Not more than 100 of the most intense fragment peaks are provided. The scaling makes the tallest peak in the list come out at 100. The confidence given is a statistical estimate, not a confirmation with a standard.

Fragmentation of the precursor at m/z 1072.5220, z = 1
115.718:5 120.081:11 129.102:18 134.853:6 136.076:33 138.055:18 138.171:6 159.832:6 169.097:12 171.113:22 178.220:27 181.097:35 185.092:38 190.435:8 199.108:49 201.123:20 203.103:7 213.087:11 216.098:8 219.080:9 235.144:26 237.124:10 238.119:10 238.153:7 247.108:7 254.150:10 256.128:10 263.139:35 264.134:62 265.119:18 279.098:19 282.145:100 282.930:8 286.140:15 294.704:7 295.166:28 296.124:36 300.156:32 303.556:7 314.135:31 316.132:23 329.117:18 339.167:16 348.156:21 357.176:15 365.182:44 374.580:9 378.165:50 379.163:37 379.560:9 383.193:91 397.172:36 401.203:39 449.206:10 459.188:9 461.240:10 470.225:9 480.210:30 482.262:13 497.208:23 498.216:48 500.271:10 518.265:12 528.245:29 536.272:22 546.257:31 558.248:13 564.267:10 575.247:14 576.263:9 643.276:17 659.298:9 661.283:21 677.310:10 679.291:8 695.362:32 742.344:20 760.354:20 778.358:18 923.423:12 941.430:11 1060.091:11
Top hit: VYDPTTTYL
Match confidence: 99%
Modified residues: none; Formula: C50H73N9O17; Precursor mass error: +2.1 ppm; Explained intensity: 18%; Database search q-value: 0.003; Protein: APOBEC1 complementation factor (A1CF, Q9NQ94); Location: 334-342; Order taken from the database: V1-Y2, P4-T5
Ion assignments: 136.076 (immonium Y) | 235.144 (a2) | 263.139 (b2) | 295.166 (y2) | 378.165 (b3) | 558.248 (b5-H2O) | 576.263 (b5) | 659.298 (b6-H2O) | 677.310 (b6) | 695.362 (y6) | 760.354 (b7-H2O) | 778.358 (b7) | 923.423 (b8-H2O) | 941.430 (b8)

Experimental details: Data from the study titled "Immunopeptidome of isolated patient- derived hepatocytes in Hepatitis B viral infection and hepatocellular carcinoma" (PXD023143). In terms of species, the sample is from Homo sapiens. The sample: extract: HLA-I bound peptides (immunoprecipitation). The spectra come from peptides that were not subjected to protease digestion. Instrument: Orbitrap Fusion Lumos; fragmentation: HCD.